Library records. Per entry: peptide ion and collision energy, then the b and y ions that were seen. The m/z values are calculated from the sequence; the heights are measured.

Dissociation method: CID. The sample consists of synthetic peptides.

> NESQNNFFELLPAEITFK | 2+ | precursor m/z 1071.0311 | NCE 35
395.23	5	y3
508.31	4	y4
573.23	1	b5
637.36	3	y5
687.27	1	b6
708.39	1	y6
805.45	100	y7
834.34	4	b7
905.97	1	y15 2+
918.53	27	y8
949.49	7	y16 2+
981.41	4	b8
1014.01	3	y17 2+
1031.61	12	y9
1110.45	3	b9
1160.66	15	y10
1223.53	7	b10
1307.72	18	y11
1336.62	30	b11
1433.67	1	b12
1454.79	7	y12
1504.71	1	b13
1568.84	3	y13
1633.75	3	b14
1682.88	5	y14
1746.83	4	b15

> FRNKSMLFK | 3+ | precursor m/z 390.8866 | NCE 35
147.11	50	y1
273.66	33	b4 2+
294.18	50	y2
304.18	50	b2
313.17	33	y5 2+
317.18	50	b5 2+
377.22	33	y6 2+
407.27	50	y3
418.22	17	b3
439.24	33	b7 2+
512.77	100	b8 2+
538.31	50	y4
546.31	67	b4
625.34	33	y5

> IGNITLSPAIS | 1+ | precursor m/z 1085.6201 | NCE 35
387.22	5	y4
398.24	2	b4
474.26	12	y5
612.37	11	b6
688.39	10	y7
699.40	26	b7
796.46	2	b8
801.47	2	y8
867.49	22	b9
980.58	100	b10

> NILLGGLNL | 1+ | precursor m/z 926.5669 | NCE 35
341.22	18	b3
359.23	1	y3
454.30	20	b4
473.27	16	y5
511.32	17	b5
568.35	38	b6
586.36	47	y6
681.43	100	b7
699.44	49	y7
795.47	98	b8
812.52	4	y8

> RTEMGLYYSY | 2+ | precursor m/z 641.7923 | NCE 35
182.08	3	y1
258.16	1	b2
269.11	36	y2
387.20	4	b3
426.21	5	b7 2+
432.18	26	y3
507.74	21	b8 2+
518.24	8	b4
551.26	100	b9 2+
575.26	3	b5
595.24	28	y4
688.34	49	b6
708.32	1	y5
765.35	4	y6
851.41	60	b7
896.39	4	y7
1014.47	69	b8
1101.50	29	b9

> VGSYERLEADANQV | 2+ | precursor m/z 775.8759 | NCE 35
246.14	3	y2
360.19	7	y3
431.22	5	y4
536.24	2	b5
546.25	8	y5
560.77	3	b10 2+
596.29	6	b11 2+
617.29	17	y6
653.31	14	b12 2+
654.31	8	y11 2+
692.34	9	b6
697.83	2	y12 2+
717.34	100	b13 2+
726.34	5	y13 2+
746.33	6	y7
805.42	17	b7
859.42	4	y8
934.46	54	b8
1005.50	47	b9
1015.52	5	y9
1120.53	36	b10
1144.56	3	y10
1191.56	41	b11
1305.61	23	b12
1307.62	1	y11

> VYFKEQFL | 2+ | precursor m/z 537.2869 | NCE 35
263.14	31	b2
279.17	9	y2
406.22	2	y6 2+
410.21	7	b3
471.74	21	b7 2+
487.75	7	y7 2+
664.37	11	y5
667.34	2	b5
795.40	16	b6
811.43	100	y6
942.47	14	b7
974.50	5	y7